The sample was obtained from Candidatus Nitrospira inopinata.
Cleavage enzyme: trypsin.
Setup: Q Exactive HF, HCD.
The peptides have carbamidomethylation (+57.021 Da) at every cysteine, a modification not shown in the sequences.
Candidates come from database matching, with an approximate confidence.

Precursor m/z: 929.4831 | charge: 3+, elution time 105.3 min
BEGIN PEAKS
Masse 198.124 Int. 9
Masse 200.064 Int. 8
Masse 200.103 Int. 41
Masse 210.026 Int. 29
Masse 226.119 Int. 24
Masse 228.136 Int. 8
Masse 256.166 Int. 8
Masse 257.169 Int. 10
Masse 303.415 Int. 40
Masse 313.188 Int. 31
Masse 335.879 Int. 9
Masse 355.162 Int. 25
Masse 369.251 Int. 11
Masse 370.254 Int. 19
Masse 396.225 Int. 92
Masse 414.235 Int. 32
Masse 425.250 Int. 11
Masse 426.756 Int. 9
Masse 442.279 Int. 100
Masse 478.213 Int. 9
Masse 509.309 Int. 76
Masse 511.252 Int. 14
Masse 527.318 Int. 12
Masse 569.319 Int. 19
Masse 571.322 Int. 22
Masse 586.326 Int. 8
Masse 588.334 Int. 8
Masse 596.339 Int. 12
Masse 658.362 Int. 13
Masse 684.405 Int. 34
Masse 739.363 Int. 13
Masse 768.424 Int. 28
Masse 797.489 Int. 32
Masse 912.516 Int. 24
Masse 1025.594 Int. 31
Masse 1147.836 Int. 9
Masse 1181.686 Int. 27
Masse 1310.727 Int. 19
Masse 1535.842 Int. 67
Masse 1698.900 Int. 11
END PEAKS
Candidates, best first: {"(carb)-GVLTLMDDTVYPQEGVLDLLEPGLR": "good, 90%"}
Formula: C123H200N30O41S; Precursor error: +2.4 ppm; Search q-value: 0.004; Organism: Candidatus Nitrospira
Ion assignments: 442.279 y4 | 396.225 b4-H2O | 509.309 b5-H2O | 1535.842 y14 | 200.103 b2 | 684.405 y6 | 414.235 b4 | 797.489 y7 | 313.188 b3 | 1025.594 y9 | 768.424 y14²⁺ | 1181.686 y11 | 355.162 internal PQE | 226.119 internal PQ | 912.516 y8 | 571.322 y5 | 1310.727 y12 | 511.252 internal PQEGV | 658.362 b6 | 527.318 b5 | 425.250 y4-NH3 | 1698.900 y15 | 198.124 internal PQ-CO